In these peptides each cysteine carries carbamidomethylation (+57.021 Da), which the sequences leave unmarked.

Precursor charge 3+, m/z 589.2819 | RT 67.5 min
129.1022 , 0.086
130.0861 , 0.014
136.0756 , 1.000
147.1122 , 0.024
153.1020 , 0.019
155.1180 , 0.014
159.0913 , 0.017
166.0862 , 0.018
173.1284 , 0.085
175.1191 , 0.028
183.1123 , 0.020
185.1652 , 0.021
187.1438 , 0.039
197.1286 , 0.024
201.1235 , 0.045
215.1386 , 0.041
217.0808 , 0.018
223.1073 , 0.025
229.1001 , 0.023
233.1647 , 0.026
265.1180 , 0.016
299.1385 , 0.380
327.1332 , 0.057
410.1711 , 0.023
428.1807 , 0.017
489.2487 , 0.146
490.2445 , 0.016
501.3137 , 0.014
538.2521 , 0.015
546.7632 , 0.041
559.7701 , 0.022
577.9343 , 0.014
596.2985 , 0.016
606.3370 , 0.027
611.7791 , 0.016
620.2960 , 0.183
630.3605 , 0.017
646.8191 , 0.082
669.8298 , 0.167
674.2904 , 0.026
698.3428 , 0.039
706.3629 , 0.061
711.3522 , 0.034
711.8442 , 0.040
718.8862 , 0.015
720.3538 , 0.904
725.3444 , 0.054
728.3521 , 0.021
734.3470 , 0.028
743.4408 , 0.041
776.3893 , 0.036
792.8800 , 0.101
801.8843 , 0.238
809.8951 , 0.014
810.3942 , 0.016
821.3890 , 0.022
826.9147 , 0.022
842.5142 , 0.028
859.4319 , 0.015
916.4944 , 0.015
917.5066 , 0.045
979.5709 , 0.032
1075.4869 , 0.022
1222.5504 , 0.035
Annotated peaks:
166.0862 → y1 +F
223.1073 → y2 +G
706.3629 → y6
821.3890 → y7 +D
489.2487 → y8^2 +R
546.7632 → y9^2 +D
620.2960 → y10^2 +F
669.8298 → y11^2 +V
720.3538 → y12^2 +T
801.8843 → y13^2 +Y
327.1332 → b2 +YY
428.1807 → b3 +T
1075.4869 → y9-NH3
538.2521 → y9-NH3^2
1222.5504 → y10-NH3
611.7791 → y10-NH3^2
711.3522 → y12-H2O^2
711.8442 → y12-NH3^2
792.8800 → y13-H2O^2
410.1711 → b3-H2O
299.1385 → a2
173.1284 → internal TV-CO
183.1123 → internal TV-H2O
201.1235 → internal TV
265.1180 → internal YT
136.0756 → immonium Y
Leading candidate: YYTVFDRDNNRVGF
Certainty: near certain
Mods: none; Calculated mass: 1764.8220 Da; Precursor error: +1.1 ppm; Bond coverage: 10 of 13; Protein: Cathepsin D (CTSD, P07339); Residues: 393-406; Precursor neutral mass: 1764.824 Da; Order taken from the database: N9-V12

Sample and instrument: The sample derives from Homo sapiens. The sample: material: lung tissue; clinical group: adjacent non-malignant lung tissue; method: nanoLC-MS/MS, Q Exactive Plus, data-dependent, label-free. MS/MS fragmentation: HCD.